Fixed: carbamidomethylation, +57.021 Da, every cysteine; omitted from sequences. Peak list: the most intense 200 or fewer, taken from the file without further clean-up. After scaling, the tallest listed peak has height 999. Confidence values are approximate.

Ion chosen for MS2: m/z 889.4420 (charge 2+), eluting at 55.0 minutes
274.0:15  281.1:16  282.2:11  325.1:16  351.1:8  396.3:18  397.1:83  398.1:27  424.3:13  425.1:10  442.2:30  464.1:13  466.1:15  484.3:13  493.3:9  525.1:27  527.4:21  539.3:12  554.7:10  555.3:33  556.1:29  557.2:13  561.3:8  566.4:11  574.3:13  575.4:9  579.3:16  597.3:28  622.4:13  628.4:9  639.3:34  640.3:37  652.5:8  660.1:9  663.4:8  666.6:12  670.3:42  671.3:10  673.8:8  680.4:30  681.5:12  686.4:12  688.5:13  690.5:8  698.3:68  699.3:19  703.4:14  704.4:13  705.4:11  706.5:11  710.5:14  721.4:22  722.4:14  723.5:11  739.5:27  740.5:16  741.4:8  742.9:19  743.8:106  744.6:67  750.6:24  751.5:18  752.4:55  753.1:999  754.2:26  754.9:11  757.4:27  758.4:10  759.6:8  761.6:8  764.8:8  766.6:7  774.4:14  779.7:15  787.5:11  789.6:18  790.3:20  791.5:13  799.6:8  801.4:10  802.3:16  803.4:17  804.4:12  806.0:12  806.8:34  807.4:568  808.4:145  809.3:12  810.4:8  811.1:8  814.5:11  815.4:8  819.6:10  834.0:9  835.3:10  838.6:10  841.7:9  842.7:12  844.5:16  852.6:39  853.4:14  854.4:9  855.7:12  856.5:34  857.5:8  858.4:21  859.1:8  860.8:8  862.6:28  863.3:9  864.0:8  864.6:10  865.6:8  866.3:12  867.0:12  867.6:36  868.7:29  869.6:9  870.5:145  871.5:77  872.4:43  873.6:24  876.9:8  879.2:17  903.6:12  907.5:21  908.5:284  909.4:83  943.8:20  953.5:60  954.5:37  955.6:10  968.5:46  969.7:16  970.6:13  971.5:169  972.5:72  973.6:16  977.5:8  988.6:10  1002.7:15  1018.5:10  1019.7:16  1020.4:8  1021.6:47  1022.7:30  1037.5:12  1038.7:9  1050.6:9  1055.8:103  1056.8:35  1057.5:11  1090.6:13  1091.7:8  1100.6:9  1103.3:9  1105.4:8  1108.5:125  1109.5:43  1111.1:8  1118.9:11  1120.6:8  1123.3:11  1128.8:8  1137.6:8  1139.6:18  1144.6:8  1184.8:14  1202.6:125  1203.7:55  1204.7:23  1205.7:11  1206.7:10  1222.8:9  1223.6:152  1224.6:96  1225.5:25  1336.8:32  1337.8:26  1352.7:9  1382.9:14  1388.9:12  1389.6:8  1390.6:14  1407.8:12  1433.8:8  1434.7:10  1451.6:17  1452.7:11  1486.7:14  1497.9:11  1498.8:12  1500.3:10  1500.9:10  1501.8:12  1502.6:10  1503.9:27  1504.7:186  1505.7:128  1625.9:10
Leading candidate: CIPALDSLTPANEDQK[Label:13C(6)] (confidence 99%)
Modifications: a heavy SILAC label on K16
Theoretical neutral mass: 1776.8659 Da
Precursor error: +2.0 ppm
Explained intensity: 58%
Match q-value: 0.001
From protein: 60 kDa heat shock protein, mitochondrial (HSPD1, P10809)
Residues: 447-462
Species: Homo sapiens
Neutral mass: 1776.869 Da
Annotated peaks:
- 442.2: b4
- 527.4: a5
- 555.3: b5
- 639.3: y5
- 670.3: b6
- 671.3: b6 iso1
- 739.5: b7-H2O
- 740.5: b7-H2O iso1
- 743.8: y14-H2O 2+
- 753.1: y14 2+
- 757.4: b7
- 758.4: b7 iso1
- 807.4: y7
- 808.4: y7 iso1
- 852.6: b8-H2O
- 853.4: b8-H2O iso1
- 870.5: b8
- 871.5: b8 iso1
- 908.5: y8
- 909.4: y8 iso1
- 953.5: b9-H2O
- 954.5: b9-H2O iso1
- 971.5: b9
- 972.5: b9 iso1
- 1021.6: y9
- 1022.7: y9 iso1
- 1108.5: y10
- 1109.5: y10 iso1
- 1223.6: y11
- 1224.6: y11 iso1
- 1504.7: y14
- 1505.7: y14 iso1

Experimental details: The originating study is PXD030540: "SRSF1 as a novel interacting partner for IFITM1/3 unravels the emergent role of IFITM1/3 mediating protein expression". Source species: Homo sapiens. Recorded for this sample: strain: SiHa; material: cell lysate streptavidin pull-down eluate; time: 24 h after transfection; extract: streptavidin affinity purification; silac mix: SBP-IFITM1 pull-down vs SBP-empty vector pull-down. Proteins were proteolysed with trypsin. The fragmentation method was CID, and the measurements were made on LTQ Orbitrap Elite. Expect fragment mass errors of up to 0.5 m/z.